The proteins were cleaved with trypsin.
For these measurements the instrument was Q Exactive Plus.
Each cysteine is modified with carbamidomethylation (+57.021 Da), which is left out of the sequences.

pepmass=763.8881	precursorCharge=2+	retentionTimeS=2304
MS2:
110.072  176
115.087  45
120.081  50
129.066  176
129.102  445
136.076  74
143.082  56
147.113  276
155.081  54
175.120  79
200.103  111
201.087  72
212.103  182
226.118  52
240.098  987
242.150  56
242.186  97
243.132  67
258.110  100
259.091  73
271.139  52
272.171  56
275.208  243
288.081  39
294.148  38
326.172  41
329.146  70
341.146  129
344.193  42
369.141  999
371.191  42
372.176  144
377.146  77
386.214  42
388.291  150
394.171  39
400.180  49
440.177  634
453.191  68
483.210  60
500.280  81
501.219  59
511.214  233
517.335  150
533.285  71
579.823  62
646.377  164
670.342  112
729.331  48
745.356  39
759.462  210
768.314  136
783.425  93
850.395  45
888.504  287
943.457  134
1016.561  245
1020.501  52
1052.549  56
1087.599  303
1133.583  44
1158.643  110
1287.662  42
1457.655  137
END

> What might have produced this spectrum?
{"[-17.0265]-QQEAAQELEELKK": 0.99}

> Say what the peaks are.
{"int(AA-CO)": 115.087, "y1-H2O": 129.102, "int(AA)": 143.082, "y1": 147.113, "int(AQ)": 200.103, "int(EA)": 201.087, "a2": 212.103, "b2": 240.098, "int(LK)": 242.186, "int(EL)": 243.132, "int(QE)": 258.110, "int(EE)": 259.091, "int(AAQ)": 271.139, "y2": 275.208, "int(QEA)": 329.146, "a3": 341.146, "b3": 369.141, "int(QEL)": 371.191, "int(ELE)": 372.176, "y3": 388.291, "int(QEAA)": 400.180, "b4": 440.177, "int(ELEE)": 501.219, "b5": 511.214, "y4": 517.335, "y10++": 579.823, "y5": 646.377, "y6": 759.462, "b7": 768.314, "y7": 888.504, "y8": 1016.561, "y9": 1087.599, "y10": 1158.643}

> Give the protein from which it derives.
Caldesmon 1 (CALD1, A0A8I3RXG5), residues 524 to 536 (other genes whose proteins hold it: 4).

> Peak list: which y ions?
y1, y2, y3, y4, y5, y6, y7, y8, y9 and y10.

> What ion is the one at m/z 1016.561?
The peak at m/z 1016.561 is assigned to y8, which represents the last 8 residues (QELEELKK), charge 1+.